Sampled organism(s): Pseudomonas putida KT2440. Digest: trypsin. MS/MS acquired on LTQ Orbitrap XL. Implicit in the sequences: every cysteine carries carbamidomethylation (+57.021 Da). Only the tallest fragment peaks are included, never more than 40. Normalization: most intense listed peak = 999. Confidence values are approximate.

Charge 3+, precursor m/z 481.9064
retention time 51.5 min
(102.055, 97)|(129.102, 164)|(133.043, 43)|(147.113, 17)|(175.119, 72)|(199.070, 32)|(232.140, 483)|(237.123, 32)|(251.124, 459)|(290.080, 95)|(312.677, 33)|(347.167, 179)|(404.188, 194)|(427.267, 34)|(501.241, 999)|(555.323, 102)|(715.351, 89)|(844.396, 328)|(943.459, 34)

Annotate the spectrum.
[(102.055, "immonium E"), (133.043, "immonium C(cam)"), (175.119, "y1"), (232.140, "y2"), (251.124, "y5²⁺"), (290.080, "int(CE)"), (347.167, "y3"), (404.188, "y4"), (427.267, "b4"), (501.241, "y5"), (555.323, "b5"), (715.351, "b6"), (844.396, "b7"), (943.459, "b8")]

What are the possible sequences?
KGQLQCEVPGN(deam)GR, probability 99%

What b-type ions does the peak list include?
b4, b5, b6, b7 and b8.

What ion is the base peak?
The peak at m/z 501.241 belongs to y5, i.e. the last 5 residues (PGNGR), charge 1+.